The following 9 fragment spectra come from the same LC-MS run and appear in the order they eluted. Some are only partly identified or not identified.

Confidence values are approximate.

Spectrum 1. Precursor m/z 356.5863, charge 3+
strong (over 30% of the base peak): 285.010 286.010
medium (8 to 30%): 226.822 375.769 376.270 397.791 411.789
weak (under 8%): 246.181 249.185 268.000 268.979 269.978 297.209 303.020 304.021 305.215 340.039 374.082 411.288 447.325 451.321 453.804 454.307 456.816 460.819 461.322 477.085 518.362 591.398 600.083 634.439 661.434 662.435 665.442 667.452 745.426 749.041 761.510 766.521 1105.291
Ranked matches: no confident match

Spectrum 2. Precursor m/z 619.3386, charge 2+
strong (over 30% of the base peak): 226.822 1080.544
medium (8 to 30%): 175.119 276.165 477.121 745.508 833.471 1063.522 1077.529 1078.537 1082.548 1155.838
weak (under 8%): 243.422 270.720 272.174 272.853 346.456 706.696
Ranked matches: unknown

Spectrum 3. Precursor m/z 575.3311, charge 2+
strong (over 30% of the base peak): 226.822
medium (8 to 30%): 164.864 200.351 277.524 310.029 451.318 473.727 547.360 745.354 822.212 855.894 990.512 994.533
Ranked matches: unidentified

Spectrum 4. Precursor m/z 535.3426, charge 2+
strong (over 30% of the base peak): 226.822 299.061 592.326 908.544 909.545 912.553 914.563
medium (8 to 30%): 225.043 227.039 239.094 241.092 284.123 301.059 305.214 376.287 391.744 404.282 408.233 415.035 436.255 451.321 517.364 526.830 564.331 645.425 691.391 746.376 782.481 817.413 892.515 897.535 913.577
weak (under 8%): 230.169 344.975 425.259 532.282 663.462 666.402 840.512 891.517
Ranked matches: no confident match

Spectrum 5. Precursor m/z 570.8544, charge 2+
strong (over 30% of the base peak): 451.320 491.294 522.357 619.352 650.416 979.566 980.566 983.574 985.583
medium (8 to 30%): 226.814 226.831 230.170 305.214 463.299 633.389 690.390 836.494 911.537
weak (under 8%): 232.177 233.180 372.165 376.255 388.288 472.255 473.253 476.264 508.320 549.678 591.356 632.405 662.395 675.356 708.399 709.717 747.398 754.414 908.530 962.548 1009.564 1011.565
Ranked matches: not identified

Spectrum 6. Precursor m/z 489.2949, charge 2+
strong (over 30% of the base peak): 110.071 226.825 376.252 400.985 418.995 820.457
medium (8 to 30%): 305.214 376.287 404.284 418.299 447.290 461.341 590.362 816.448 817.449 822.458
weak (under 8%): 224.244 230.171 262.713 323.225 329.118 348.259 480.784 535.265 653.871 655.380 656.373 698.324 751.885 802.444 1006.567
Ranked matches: not identified

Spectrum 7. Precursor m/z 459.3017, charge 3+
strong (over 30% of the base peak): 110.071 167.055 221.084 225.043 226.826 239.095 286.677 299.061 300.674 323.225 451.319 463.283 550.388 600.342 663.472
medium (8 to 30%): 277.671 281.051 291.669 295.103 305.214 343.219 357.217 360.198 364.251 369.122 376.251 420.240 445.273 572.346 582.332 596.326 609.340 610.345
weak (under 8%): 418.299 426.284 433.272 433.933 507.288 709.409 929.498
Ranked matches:
1. (+304.21)-ASHILVK(+304.21) - 90%
Molecular formula: C51[13C]14H112N12[15N]4O15; Precursor error: -0.8 ppm; Organism: Bdellovibrio bacteriovorus; Order taken from the database: none
Peak identities:
imm H	110.071
b3-H2O++	291.669
b3++	300.674
cleaved tag	305.214
b4++	357.217
b1	376.251
b2-H2O	445.273
y1	451.319
b2	463.283
y2	550.388
a3	572.346
b3-H2O	582.332
b3	600.342
y3	663.472

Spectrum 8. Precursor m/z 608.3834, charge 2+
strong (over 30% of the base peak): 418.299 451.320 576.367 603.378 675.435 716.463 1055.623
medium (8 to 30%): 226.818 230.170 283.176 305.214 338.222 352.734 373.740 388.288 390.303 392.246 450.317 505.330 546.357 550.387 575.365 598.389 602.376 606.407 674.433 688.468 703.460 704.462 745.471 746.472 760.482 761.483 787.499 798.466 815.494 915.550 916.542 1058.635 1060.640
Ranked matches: no peptide assigned
Several fragments fit a peptide of similar m/z: (+304.21)-SIAVASTMGPGVK(+304.21) [z=3] - y1 451.320, b2 505.330, y2 550.387, b3 576.367, b4 675.435, y4 704.462, b5 746.472, y5 761.483

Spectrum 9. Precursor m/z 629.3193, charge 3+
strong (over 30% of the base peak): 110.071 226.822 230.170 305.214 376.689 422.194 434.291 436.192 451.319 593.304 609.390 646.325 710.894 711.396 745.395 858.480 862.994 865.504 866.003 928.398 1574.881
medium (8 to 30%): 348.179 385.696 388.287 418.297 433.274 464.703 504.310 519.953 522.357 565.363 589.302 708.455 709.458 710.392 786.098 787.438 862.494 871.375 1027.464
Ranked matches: unidentified

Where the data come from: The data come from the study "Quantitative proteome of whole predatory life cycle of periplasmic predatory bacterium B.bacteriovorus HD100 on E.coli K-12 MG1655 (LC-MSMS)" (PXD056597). The sample was prepared from Bdellovibrio bacteriovorus HD100. The study measures the proteome of the predatory bacterium Bdellovibrio bacteriovorus HD100 across its whole predatory life cycle on Escherichia coli K-12 MG1655 prey, sampling from 15 min to 7 h after mixing, plus attack-phase predator and prey-only controls. Each biological replicate (five in total) was TMTpro 18-plex labelled with a pooled reference, then fractionated at high pH before LC-MS/MS. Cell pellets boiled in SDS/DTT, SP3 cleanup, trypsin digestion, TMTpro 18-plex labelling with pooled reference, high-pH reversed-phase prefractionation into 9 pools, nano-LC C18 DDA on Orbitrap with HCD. Sample details: strain: HD100 and K-12 MG1655; material: cell pellet; genotype: wild type; medium: Ca/HEPES buffer. The enzyme used for digestion was trypsin. Mass spectrometer: Orbitrap Fusion Lumos.